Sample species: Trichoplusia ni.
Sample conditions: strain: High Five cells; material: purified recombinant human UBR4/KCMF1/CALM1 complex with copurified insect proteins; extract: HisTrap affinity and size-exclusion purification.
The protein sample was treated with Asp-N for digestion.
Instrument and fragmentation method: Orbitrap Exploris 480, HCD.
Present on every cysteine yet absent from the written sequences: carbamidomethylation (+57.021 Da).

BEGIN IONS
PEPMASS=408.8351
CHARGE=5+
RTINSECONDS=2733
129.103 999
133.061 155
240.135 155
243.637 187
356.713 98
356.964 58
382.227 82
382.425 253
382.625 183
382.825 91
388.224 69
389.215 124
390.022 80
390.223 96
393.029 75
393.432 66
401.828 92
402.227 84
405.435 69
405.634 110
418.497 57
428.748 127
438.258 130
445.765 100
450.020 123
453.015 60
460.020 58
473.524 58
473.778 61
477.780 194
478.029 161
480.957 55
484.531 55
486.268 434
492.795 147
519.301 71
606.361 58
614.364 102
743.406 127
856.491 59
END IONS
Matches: {"DQKLDKTNIKIEKPDRV": "99%"}
Mods: none | Elemental formula: C88H154N26O29 | Mass error: +0.8 ppm | Protein match: Uncharacterized protein LOC113496134 (LOC113496134, A0A7E5VRY9) | Position in protein: 926-942 | Taxon: Trichoplusia ni | Neutral mass: 2039.139 Da
Fragment assignments:
y4: 486.268
y4++: 243.637
y8++: 492.795
y11+++: 438.258
y6: 743.406
y7++: 428.748
y3: 389.215
y5: 614.364
y13+++: 519.301
y7: 856.491
y10++: 606.361
y12+++: 480.957